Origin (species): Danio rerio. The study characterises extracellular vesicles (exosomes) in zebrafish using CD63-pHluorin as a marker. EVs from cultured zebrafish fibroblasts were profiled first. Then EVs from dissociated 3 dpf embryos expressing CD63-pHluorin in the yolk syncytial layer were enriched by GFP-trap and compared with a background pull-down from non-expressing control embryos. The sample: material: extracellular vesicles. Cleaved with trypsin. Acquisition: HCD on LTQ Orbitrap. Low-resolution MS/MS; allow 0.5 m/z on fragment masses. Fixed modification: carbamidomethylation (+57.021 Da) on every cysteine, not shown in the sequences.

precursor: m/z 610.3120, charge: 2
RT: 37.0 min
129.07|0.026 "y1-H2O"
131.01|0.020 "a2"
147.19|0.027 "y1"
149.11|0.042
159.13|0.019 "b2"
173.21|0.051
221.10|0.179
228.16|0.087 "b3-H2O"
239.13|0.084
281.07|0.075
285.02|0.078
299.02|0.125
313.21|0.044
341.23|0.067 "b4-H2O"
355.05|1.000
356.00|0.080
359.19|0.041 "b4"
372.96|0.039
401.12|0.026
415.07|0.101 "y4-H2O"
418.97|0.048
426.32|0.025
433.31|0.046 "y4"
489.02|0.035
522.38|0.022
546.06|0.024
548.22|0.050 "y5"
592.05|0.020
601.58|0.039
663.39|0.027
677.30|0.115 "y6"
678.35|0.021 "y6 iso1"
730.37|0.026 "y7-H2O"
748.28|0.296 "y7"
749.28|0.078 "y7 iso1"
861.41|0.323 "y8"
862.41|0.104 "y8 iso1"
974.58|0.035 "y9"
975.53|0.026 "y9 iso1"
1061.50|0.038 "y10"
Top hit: GTSILAEDTGQK, probability 0.99
Backbone bonds with an ion: 8 of 11; Protein: Major facilitator superfamily domain-containing protein 4A (mfsd4a, Q7SXB7); Residues: 263-274; Precursor neutral mass: 1218.609 Da